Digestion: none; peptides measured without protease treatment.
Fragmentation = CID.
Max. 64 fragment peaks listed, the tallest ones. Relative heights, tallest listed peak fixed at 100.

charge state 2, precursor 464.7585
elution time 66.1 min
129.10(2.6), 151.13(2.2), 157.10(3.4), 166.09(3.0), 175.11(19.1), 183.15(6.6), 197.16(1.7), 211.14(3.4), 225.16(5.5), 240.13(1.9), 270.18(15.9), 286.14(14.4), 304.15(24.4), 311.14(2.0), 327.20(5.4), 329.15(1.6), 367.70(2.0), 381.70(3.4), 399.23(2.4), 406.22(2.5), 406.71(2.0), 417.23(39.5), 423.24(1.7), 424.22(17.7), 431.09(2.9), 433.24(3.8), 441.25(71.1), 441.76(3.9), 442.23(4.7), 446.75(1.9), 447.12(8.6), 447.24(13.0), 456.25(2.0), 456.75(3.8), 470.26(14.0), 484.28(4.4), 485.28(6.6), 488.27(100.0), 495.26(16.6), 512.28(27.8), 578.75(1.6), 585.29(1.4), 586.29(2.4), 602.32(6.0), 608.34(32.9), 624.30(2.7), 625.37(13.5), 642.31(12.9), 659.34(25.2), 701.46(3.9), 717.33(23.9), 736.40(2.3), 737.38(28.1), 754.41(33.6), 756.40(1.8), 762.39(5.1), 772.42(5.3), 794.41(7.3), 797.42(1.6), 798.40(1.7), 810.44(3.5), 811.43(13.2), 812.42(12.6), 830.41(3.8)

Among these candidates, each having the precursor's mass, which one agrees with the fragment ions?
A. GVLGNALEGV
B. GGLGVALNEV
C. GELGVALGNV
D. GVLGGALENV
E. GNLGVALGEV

The answer is A. b and y ions matched in the spectrum: 15 for A, 1 for B, 2 for C, 7 for D and 7 for E.

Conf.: 99%
Interpreted peaks:
a2: 129.10
b2: 157.10
y2: 175.11
b3: 270.18
y3-H2O: 286.14
y3: 304.15
b4: 327.20
y4-H2O: 399.23
y4: 417.23
b5-H2O: 423.24
b5-NH3: 424.22
b5: 441.25
prec-NH3²⁺: 456.25
y5-H2O: 470.26
y5: 488.27
b6-NH3: 495.26
b6: 512.28
y6-NH3: 585.29
y6: 602.32
b7-NH3: 608.34
b7: 625.37
y7-NH3: 642.31
y7: 659.34
b8-H2O: 736.40
b8-NH3: 737.38
b8: 754.41
y8: 772.42
b9-NH3: 794.41
b9: 811.43